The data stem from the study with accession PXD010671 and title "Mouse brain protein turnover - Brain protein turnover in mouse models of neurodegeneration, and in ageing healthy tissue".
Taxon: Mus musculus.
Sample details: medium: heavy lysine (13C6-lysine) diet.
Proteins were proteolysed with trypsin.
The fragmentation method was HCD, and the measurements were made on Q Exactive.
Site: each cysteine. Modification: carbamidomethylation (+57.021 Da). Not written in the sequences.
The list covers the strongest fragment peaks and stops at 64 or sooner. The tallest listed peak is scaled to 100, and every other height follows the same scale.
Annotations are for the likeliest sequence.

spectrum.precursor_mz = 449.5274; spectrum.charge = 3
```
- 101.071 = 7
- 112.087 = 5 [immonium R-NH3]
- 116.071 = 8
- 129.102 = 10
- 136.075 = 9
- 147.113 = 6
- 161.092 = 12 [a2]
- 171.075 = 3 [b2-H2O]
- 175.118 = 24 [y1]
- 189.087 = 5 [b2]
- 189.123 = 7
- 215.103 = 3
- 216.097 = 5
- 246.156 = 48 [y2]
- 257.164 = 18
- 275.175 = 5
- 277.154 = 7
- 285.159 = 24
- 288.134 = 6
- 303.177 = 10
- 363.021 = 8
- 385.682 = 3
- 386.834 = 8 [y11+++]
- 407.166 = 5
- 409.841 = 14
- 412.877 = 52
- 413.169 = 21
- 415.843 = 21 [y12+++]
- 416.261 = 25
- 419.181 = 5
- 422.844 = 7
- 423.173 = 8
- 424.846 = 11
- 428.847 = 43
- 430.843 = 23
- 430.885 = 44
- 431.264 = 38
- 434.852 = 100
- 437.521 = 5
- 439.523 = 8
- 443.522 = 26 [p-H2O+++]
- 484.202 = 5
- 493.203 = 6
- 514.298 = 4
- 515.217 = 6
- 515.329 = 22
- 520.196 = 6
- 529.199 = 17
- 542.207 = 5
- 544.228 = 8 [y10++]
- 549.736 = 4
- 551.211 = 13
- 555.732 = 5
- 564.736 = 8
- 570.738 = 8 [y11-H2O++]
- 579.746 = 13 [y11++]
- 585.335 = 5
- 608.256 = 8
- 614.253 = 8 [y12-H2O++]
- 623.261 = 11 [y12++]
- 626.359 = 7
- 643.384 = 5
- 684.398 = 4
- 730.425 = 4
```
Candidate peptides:
1. TSASIGSLCADAR + a calcium ion in place of two protons (+37.947 Da) (site open) (prob. 0.40)
Precursor neutral mass: 1345.560 Da